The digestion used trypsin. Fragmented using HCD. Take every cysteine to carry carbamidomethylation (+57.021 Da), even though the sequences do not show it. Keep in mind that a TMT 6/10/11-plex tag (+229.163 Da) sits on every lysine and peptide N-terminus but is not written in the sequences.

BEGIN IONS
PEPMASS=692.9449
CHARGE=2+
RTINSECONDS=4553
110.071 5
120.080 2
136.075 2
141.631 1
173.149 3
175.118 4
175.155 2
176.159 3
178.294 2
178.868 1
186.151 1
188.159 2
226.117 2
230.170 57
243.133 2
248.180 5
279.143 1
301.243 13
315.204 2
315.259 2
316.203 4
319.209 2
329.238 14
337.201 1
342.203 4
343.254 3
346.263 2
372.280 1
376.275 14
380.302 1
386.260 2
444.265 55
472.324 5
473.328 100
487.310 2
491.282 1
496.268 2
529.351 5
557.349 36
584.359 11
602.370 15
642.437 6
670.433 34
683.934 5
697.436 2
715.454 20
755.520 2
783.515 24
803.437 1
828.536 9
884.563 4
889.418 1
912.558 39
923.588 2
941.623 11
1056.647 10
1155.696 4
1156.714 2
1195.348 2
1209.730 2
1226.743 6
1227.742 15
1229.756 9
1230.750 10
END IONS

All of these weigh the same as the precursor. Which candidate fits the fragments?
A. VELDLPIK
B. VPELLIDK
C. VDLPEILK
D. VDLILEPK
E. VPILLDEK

Candidate D: VDLILEPK. Matched fragment ions of the b and y series: 3 for A, 3 for B, 7 for C, 13 for D and 3 for E.

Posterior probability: 99%
Fragment assignments: 376.28 = y1; 473.33 = y2; 602.37 = y3; 715.45 = y4; 828.54 = y5; 941.62 = y6; 1056.65 = y7; 329.24 = b1; 444.27 = b2; 557.35 = b3; 670.43 = b4; 783.52 = b5; 912.56 = b6; 584.36 = y3-18; 301.24 = a1; 529.35 = a3; 642.44 = a4; 755.52 = a5; 884.56 = a6; 683.93 = p-18^2; 243.13 = internal LE; 342.20 = internal DLI; 230.17 = cleaved tag